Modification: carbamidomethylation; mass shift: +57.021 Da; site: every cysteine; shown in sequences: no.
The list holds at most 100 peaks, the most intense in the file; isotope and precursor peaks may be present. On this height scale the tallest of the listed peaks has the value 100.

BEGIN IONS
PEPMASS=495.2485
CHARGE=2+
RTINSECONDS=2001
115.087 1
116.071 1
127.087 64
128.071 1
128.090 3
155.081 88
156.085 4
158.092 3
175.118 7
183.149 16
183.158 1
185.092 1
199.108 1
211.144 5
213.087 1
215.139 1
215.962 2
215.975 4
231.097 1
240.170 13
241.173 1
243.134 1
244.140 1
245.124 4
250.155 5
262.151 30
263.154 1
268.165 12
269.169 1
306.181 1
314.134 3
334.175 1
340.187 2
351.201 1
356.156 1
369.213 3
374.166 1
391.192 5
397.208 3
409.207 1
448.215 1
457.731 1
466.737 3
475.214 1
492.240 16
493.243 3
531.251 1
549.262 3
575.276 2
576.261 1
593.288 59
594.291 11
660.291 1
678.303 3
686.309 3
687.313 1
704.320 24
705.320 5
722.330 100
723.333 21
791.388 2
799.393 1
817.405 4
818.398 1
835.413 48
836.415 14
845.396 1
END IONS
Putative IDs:
* GPIETTESR (confidence 99%)
Mass error: -0.1 ppm
Matched intensity: 94%
Backbone bonds with an ion: 8 of 8
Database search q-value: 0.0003
Precursor neutral mass: 988.482 Da
Residues the ladder does not order: none
Annotation: a2 = 127.087; a2 isotope = 128.090; b2 = 155.081; b2 isotope = 156.085; y1-NH3 = 158.092; y1 = 175.118; PI-CO internal = 183.149; PI internal = 211.144; ET-H2O internal = 213.087; IE-CO internal = 215.139; ET internal = 231.097; a3 = 240.170; a3 isotope = 241.173; IE internal = 243.134; y2-H2O = 244.140; y2-NH3 = 245.124; b3-H2O = 250.155; y2 = 262.151; y2 isotope = 263.154; b3 = 268.165; b3 isotope = 269.169; PIE internal = 340.187; a4 = 369.213; y3-NH3 = 374.166; y3 = 391.192; b4 = 397.208; y7-H2O^2 = 409.207; y8-H2O^2 = 457.731; y8^2 = 466.737; y4-NH3 = 475.214; y4 = 492.240; y4 isotope = 493.243; y5-H2O = 575.276; y5-NH3 = 576.261; y5 = 593.288; y5 isotope = 594.291; y6-H2O = 704.320; y6-H2O isotope = 705.320; y6 = 722.330; y6 isotope = 723.333; y7-H2O = 817.405; y7 = 835.413; y7 isotope = 836.415

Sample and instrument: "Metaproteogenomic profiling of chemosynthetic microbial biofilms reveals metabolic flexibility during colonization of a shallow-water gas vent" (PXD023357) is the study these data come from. The sample: organism: microbial mat metagenome (Epsilon- and Gammaproteobacteria); material: filamentous microbial biofilm; setting: shallow-water marine gas vent, about 3 m depth; extract: total protein, Laemmli buffer and urea, in-gel trypsin digest; method: label-free nanoLC-MS/MS, C18, Q Exactive HF, data-dependent acquisition. Enzyme used for proteolysis: trypsin.